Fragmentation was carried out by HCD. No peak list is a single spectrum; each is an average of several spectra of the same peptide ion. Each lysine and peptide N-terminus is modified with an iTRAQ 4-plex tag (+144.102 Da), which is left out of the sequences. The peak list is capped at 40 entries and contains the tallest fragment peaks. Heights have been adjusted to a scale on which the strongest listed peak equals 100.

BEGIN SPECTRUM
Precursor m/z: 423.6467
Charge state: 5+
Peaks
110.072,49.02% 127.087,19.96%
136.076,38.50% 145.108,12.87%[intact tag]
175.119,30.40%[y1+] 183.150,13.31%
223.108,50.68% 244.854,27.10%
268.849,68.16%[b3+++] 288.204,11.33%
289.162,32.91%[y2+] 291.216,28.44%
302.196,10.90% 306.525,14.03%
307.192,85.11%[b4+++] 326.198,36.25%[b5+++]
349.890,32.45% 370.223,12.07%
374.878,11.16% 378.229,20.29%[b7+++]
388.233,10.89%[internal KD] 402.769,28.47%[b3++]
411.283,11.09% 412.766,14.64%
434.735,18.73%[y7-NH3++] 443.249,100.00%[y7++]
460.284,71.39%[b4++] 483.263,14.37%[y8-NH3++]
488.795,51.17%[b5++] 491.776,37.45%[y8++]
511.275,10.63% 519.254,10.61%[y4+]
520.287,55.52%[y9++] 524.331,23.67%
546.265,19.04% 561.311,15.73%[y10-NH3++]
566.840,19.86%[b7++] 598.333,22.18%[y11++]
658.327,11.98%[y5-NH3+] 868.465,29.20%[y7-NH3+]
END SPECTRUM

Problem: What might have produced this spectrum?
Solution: KKDDGVGPPIRTENR (very strong, 99%)

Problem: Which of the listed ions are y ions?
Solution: y1, y2, y4, y7, y8, y9 and y11.

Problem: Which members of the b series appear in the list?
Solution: b3, b4, b5 and b7.

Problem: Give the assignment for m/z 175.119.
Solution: At m/z 175.119: y1+, corresponding to the last residue (R), charge 1+.